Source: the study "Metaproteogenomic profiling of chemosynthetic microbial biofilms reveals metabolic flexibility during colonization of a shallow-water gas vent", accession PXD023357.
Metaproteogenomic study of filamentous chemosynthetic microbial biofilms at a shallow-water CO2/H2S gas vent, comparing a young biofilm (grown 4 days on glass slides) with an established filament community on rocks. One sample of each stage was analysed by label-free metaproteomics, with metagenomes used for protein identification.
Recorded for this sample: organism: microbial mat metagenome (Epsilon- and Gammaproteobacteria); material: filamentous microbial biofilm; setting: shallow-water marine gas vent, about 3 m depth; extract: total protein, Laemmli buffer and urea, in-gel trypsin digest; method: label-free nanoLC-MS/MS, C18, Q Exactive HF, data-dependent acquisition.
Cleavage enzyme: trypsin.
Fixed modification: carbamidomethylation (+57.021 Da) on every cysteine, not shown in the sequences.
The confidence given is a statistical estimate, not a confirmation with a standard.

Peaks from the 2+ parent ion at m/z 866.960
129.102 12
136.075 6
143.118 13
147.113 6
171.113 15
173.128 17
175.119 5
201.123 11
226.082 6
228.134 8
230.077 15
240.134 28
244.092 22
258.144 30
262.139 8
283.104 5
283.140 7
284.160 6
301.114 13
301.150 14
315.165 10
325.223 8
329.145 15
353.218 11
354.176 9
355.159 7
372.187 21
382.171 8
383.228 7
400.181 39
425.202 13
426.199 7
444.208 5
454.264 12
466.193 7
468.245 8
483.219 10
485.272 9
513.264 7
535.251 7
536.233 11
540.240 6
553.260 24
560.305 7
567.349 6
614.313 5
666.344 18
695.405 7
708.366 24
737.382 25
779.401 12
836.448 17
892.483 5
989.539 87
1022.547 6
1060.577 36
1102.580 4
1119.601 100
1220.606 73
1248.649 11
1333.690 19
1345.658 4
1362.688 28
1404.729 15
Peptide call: GISINEPSVVAIQYDK
Confidence: confident
Other possibilities: -
Modifications: none | Chemical formula: C77H125N19O26 | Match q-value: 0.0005 | Observed mass: 1731.905 Da | Order not fixed by the main ion series: G1-I2, S8-V9
Ions assigned: 1119.601 [y10], 258.144 [b3], 240.134 [b3-H2O], 1362.688 [y12], 737.382 [y6], 553.260 [y4], 244.092 [internal NE], 666.344 [y5], 836.448 [y7], 173.128 [internal IS-CO], 171.113 [b2], 143.118 [a2], 425.202 [y3], 454.264 [internal PSVVA], 129.102 [y1-H2O], 536.233 [y4-NH3], 201.123 [internal IS], 1248.649 [y11], 353.218 [b4-H2O], 315.165 [internal SIN], 485.272 [b5], 262.139 [y2], 468.245 [b5-NH3], 228.134 [internal IN], 383.228 [internal PSVV], 535.251 [y4-H2O], 560.305 [y10^2], 147.113 [y1], 226.082 [internal NE-H2O], 284.160 [internal PSV], 1022.547 [y9], 136.075 [immonium Y], 567.349 [internal PSVVAI], 614.313 [b6], 444.208 [internal SINE], 1102.580 [y10-NH3], 1345.658 [y12-NH3]